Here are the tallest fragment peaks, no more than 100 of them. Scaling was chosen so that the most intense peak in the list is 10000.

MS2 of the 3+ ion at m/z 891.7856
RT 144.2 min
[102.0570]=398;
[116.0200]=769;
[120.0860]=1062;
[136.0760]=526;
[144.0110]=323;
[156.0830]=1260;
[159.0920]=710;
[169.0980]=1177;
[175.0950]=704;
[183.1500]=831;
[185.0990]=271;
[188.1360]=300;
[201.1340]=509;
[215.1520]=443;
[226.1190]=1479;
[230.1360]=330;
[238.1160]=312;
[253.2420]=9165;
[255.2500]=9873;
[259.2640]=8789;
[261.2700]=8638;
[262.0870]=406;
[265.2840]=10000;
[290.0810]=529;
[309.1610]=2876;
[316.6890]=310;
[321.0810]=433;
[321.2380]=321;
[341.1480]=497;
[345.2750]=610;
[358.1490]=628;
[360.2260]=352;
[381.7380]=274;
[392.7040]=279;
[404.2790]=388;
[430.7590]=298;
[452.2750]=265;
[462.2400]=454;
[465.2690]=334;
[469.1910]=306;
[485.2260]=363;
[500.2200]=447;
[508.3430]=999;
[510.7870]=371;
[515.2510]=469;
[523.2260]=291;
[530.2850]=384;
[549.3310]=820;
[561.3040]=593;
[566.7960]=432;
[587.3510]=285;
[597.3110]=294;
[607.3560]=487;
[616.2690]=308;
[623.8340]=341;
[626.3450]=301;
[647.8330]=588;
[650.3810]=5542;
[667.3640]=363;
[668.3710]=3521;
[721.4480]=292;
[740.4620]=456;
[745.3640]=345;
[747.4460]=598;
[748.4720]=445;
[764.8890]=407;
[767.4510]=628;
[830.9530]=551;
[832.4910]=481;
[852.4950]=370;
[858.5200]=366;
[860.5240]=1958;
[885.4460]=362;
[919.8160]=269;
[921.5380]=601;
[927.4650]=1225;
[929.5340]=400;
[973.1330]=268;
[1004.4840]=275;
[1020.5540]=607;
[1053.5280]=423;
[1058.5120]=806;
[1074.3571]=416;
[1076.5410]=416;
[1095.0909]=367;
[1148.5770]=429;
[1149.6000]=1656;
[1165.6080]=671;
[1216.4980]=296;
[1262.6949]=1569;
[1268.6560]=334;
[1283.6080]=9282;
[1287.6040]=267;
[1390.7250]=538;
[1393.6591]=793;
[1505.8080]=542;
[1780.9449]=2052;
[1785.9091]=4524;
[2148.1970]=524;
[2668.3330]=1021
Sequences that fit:
  [+304.2071]-PFTPLC[+57.0215]ELQPGAMC[+57.0215]VC[+57.0215]GK[+304.2071] [99%]
PTMs: a TMTpro tag on the N-terminus, carbamidomethylation on C6, carbamidomethylation on C14, carbamidomethylation on C16 and a TMTpro tag on K18
Theoretical neutral mass: 2672.3444 Da
Precursor mass error: -3.5 ppm
Cleavages seen: 13 of 17
Residues whose order the peaks leave open: P1-F2, P10-A12, G17-K18
Peak identities:
  226.1190 int. PGA
  500.2200 int. PLC[+57.0215]E
  508.3430 y2
  549.3310 b2
  650.3810 b3
  668.3710 y3
  747.4460 b4
  767.4510 y4
  860.5240 b5
  927.4650 y5
  1020.5540 b6
  1058.5120 y6
  1149.6000 b7
  1262.6949 b8
  1283.6080 y9
  1390.7250 b9

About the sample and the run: The sample was sourced from Cricetulus griseus. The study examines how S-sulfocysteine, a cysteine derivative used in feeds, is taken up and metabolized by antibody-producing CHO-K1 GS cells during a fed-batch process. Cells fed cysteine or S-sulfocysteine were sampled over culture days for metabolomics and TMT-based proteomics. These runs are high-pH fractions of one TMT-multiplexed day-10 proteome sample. Recorded for this sample: run type: fraction series; strain: CHO-K1 GS; material: cells; extract: tryptic peptides, high pH reversed-phase fraction; fraction: fraction 4. Proteins were cut into peptides with trypsin. The spectra were recorded on timsTOF Pro.